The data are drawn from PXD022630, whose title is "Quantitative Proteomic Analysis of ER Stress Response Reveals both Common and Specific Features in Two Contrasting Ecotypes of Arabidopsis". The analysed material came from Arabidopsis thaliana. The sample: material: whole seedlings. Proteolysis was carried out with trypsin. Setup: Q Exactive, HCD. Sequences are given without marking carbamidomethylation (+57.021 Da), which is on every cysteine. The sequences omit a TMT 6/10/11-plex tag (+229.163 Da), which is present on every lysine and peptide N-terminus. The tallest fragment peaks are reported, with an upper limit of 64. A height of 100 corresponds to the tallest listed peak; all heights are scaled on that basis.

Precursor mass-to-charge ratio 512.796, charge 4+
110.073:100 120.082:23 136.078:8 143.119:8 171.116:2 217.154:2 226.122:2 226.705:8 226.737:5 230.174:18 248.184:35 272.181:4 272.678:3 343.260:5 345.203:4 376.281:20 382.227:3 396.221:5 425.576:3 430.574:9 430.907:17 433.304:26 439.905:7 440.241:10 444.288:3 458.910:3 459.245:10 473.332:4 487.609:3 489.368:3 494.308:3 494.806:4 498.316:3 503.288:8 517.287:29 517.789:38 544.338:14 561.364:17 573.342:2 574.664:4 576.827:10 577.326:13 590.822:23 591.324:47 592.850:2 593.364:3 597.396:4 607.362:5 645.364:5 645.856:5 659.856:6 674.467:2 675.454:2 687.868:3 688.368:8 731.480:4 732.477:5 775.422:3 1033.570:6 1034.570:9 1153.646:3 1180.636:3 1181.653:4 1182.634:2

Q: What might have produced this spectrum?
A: FREELEFHGLQGK (almost certain)

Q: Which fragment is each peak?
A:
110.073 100 imm. H
120.082 23 imm. F
136.078 8 unknown
143.119 8 int GL-28
171.116 2 int GL
217.154 2 y2^2
226.122 2 unknown
226.705 8 unknown
226.737 5 unknown
230.174 18 cleaved tag
248.184 35 unknown
272.181 4 unknown
272.678 3 unknown
343.260 5 unknown
345.203 4 unknown
376.281 20 y1
382.227 3 unknown
396.221 5 b4^2
425.576 3 unknown
430.574 9 unknown
430.907 17 unknown
433.304 26 y2
439.905 7 b8^3
440.241 10 b8^3 M+1
444.288 3 unknown
458.910 3 b9^3
459.245 10 unknown
473.332 4 unknown
487.609 3 unknown
489.368 3 unknown
494.308 3 unknown
494.806 4 unknown
498.316 3 unknown
503.288 8 unknown
517.287 29 b6^2
517.789 38 unknown
544.338 14 y3-17
561.364 17 y3
573.342 2 unknown
574.664 4 unknown
576.827 10 unknown
577.326 13 unknown
590.822 23 b7^2
591.324 47 unknown
592.850 2 unknown
593.364 3 unknown
597.396 4 unknown
607.362 5 unknown
645.364 5 b3-17
645.856 5 unknown
659.856 6 unknown
674.467 2 unknown
675.454 2 unknown
687.868 3 b9^2
688.368 8 unknown
731.480 4 y5
732.477 5 unknown
775.422 3 unknown
1033.570 6 b6
1034.570 9 unknown
1153.646 3 unknown
1180.636 3 b7
1181.653 4 b7 M+1
1182.634 2 unknown

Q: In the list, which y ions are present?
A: y1, y2, y3 and y5.

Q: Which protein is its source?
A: Sucrase/ferredoxin-like family protein (C24_LOCUS19318, A0A5S9XW38), residues 212 to 224 (not unique: other genes encoding it, 2).

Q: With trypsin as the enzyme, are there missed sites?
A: 1 left uncut: after R2.

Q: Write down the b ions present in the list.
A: b4, b6, b7, b8 and b9.